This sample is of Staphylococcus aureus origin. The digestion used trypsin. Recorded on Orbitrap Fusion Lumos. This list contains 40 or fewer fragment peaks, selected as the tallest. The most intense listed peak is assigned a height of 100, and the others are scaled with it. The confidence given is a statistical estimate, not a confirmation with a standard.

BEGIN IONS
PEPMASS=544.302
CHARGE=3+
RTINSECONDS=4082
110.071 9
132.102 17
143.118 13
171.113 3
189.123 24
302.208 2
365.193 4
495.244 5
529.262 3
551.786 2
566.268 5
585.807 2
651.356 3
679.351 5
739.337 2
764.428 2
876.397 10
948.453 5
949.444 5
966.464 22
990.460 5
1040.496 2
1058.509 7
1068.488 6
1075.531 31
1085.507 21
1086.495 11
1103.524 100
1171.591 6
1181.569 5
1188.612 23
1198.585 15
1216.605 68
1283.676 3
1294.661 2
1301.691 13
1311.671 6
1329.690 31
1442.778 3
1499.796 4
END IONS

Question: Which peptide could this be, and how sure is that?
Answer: LNHSNIGTEHLLLGL
Certainty: 99%
Alternative assignments: none in contention

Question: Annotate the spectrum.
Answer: H immonium (110.071), y1 (132.102), y2-H2O (171.113), y2 (189.123), y3 (302.208), b3 (365.193), b5 (566.268), a6 (651.356), b6 (679.351), b9-H2O (948.453), b9-NH3 (949.444), b9 (966.464), a10 (1075.531), b10-H2O (1085.507), b10-NH3 (1086.495), b10 (1103.524), a11 (1188.612), b11-H2O (1198.585), b11 (1216.605), a12 (1301.691), b12-H2O (1311.671), b12 (1329.690), b13 (1442.778), b14 (1499.796)

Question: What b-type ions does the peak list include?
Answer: b3, b5, b6, b9, b10, b11, b12, b13 and b14.

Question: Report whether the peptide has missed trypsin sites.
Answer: No missed sites.

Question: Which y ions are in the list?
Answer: y1, y2 and y3.